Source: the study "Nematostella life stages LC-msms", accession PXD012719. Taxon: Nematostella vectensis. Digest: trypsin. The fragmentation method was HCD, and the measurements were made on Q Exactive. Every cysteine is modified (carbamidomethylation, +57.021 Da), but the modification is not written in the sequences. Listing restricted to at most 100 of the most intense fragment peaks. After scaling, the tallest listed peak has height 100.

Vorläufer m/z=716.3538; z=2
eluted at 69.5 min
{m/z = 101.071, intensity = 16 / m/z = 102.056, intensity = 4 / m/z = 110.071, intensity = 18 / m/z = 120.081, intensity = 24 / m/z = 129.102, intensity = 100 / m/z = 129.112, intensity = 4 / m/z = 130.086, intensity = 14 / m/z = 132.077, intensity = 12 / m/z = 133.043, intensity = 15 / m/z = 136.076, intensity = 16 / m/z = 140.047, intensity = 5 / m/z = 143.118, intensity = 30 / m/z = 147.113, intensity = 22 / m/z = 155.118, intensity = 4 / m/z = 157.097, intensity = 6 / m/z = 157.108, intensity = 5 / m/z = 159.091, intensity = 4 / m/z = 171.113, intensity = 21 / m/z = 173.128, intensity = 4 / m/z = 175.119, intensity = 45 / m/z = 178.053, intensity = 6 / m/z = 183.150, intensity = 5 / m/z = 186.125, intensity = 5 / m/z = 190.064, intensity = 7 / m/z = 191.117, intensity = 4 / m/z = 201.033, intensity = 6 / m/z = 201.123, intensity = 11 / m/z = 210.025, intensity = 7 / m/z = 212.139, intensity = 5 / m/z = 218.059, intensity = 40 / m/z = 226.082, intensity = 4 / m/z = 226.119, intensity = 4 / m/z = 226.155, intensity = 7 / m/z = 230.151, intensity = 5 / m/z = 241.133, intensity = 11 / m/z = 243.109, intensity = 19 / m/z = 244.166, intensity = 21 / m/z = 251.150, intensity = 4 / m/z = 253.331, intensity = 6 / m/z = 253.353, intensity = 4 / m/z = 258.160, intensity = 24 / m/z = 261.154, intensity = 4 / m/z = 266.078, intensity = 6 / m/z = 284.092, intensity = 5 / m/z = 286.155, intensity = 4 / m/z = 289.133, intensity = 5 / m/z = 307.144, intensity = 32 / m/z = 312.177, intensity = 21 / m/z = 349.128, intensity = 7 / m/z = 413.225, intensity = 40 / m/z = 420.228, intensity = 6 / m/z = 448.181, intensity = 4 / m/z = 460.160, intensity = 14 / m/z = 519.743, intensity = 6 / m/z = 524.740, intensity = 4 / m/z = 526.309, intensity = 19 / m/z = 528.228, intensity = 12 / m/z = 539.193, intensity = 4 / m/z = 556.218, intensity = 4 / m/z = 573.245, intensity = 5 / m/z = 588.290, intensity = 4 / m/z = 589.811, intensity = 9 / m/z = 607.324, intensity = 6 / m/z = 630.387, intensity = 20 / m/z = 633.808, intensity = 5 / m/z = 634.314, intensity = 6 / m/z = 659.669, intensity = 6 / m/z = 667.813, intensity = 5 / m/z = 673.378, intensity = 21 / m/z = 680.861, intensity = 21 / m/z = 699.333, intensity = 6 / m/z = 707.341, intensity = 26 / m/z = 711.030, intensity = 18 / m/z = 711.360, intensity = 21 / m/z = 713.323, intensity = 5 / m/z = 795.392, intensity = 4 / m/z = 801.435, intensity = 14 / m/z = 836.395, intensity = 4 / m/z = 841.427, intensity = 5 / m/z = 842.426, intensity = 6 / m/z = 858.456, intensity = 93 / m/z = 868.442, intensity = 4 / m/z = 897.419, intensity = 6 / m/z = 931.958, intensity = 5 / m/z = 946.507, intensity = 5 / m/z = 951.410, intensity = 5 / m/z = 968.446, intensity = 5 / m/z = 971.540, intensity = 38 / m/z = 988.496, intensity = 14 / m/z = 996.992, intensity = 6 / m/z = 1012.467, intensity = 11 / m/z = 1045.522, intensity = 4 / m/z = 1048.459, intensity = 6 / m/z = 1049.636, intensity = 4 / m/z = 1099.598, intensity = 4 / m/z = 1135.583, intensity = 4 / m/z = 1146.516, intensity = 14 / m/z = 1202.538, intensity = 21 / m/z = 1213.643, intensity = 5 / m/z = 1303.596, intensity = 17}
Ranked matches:
  KTSFANFTDICK | 90%
Modifications: only the fixed ones
Calculated mass: 1430.6864 Da
Error: +4.6 ppm
Protein match: Eukaryotic translation initiation factor 2 subunit 2 (NEMVEDRAFT_v1g229337, A7S3Z5)
Matched peaks:
  129.102 y1-H2O
  307.144 y2
  707.341 precursor-H2O 2+
  120.081 Imm-F
  147.113 y1
  1202.538 y10
  1303.596 y11
  133.043 Imm-C(cam)
  130.086 y1-NH3
  1012.467 b9
  420.228 y3
  897.419 y7
  212.139 b2-H2O
  968.446 y8
  289.133 y2-H2O
  951.410 y8-NH3
  230.151 b2
Likely interfering peptide: GCNQLGQFLTHR/2 at m/z 715.85, with y1 175.119, b2 218.059, y2 312.177, y3 413.225, b4 460.160, y4 526.309, b5 573.245, y5 673.378, y6 801.435, y7 858.456, y8 971.540, y9 1099.598, y10 1213.643